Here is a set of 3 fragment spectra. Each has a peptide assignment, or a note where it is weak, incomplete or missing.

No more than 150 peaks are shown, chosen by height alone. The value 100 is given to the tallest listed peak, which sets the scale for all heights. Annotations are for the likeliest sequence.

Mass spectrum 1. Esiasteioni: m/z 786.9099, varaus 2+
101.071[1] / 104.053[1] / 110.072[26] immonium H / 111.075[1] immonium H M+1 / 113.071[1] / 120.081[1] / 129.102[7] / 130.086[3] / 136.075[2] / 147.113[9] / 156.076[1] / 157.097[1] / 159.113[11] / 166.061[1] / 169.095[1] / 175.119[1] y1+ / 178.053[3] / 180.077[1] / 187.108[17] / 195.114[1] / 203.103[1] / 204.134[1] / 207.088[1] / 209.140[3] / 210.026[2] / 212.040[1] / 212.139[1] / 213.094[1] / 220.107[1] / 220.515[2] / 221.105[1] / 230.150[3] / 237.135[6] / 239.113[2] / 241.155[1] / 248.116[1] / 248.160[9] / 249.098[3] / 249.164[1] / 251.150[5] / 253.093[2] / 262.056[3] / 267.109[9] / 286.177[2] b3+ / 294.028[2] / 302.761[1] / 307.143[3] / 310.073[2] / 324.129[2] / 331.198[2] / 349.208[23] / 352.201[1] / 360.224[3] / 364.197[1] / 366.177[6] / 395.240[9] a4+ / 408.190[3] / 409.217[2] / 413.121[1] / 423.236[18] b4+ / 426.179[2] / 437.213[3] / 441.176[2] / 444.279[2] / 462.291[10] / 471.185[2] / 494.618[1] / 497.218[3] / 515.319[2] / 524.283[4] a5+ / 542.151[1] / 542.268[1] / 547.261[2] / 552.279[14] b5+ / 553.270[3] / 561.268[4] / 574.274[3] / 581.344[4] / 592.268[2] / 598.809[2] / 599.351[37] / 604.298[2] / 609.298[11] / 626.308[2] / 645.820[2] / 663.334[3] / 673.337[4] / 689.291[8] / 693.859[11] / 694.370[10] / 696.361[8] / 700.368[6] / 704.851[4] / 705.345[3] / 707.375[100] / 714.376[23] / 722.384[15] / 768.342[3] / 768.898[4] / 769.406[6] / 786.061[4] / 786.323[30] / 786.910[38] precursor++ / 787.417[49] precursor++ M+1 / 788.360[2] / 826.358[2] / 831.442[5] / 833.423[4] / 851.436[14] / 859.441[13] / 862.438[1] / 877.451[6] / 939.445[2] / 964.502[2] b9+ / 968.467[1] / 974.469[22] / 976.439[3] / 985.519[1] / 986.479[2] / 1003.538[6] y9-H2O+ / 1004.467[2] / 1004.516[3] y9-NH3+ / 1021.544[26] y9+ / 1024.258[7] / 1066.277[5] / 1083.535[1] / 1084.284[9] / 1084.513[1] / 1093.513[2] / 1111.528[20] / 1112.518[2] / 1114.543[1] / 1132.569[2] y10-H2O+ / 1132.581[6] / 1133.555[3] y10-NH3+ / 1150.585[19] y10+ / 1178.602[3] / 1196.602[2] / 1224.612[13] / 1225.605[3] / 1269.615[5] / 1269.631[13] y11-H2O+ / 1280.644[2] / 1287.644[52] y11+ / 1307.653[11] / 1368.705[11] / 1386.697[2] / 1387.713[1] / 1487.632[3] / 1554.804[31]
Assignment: LTAHEQ(deam)ALVAPEHR 50%; else SVVHEVTQAFAAASR 10%
The fragments do not clearly separate these candidates.

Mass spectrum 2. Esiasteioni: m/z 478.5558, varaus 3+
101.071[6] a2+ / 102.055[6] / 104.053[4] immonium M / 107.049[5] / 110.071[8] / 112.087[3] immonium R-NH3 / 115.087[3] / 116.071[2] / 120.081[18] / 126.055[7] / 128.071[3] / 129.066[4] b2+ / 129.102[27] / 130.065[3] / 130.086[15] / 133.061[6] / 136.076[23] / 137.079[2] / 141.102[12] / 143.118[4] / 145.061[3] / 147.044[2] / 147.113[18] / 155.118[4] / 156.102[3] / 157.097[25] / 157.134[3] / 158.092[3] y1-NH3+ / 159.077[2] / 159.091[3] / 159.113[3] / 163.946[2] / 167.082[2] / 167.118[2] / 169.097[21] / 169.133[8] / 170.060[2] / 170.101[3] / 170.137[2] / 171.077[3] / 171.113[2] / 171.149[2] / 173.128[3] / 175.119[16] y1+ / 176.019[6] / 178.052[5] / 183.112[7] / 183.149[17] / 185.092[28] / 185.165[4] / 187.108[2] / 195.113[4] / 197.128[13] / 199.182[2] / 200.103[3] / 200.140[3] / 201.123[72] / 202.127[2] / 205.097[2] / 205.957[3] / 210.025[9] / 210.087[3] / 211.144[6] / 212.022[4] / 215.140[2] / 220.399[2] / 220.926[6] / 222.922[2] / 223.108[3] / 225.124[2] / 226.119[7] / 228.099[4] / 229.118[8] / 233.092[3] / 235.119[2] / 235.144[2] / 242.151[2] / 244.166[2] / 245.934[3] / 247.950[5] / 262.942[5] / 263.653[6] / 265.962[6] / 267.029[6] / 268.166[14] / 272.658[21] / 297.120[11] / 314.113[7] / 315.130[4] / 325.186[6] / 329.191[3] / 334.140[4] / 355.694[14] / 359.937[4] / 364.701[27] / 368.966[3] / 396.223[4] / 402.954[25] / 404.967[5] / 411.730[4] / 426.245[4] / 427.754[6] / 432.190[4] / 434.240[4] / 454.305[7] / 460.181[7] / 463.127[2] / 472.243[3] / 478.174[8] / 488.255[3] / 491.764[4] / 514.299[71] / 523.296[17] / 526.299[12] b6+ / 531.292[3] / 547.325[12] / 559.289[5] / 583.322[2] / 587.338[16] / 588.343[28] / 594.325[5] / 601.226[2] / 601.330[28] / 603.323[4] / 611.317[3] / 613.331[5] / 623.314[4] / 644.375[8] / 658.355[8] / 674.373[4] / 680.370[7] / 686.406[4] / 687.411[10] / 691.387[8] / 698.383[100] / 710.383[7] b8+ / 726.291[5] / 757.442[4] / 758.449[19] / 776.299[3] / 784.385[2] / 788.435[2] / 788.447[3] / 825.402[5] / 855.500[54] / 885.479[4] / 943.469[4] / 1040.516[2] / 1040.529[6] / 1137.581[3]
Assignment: GAQVVAPSDMMDGR 30%; else TYKSANC(cam)SSKC(cam)K 5%
The fragments do not clearly separate these candidates.

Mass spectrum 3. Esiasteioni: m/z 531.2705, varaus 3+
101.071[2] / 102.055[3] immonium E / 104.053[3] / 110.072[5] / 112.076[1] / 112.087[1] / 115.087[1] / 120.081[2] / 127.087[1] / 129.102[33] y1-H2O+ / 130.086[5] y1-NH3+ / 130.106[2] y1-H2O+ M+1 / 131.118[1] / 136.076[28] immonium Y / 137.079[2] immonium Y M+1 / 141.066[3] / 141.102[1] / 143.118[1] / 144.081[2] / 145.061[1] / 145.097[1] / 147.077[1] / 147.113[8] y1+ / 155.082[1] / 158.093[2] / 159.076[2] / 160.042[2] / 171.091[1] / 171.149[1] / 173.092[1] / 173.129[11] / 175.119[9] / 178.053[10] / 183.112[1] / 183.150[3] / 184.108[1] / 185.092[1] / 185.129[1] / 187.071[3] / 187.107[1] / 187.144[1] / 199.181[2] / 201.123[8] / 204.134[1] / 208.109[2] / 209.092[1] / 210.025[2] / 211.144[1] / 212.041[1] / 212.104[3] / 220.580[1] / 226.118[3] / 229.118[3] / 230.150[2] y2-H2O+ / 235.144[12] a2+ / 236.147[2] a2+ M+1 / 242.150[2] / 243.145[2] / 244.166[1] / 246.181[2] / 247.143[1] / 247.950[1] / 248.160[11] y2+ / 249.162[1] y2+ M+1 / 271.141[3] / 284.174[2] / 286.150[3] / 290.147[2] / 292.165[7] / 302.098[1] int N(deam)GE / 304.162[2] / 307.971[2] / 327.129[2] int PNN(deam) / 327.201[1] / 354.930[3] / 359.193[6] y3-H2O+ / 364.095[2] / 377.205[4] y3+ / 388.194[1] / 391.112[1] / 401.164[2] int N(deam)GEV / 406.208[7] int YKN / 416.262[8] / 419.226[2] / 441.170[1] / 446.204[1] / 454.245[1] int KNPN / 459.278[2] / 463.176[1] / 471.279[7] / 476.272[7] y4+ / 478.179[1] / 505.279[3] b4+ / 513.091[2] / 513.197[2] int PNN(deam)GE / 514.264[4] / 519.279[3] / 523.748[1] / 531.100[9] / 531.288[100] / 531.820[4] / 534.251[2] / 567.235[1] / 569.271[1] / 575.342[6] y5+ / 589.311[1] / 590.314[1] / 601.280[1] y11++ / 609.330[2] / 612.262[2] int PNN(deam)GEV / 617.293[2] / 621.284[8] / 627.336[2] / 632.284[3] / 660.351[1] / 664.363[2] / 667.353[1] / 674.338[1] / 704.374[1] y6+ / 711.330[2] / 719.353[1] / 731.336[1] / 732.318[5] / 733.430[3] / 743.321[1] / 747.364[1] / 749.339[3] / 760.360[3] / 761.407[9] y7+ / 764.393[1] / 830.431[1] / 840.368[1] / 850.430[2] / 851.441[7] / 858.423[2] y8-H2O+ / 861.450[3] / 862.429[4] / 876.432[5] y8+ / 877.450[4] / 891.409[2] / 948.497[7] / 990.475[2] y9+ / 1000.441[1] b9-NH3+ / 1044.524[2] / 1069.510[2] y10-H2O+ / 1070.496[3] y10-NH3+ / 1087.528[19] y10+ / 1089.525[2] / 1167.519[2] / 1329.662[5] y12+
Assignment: VYKNPNN(deam)GEVVETK 98%

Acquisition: The peptides come from proteins digested with trypsin. The software merged each recognised isotope cluster into one peak at charge 1.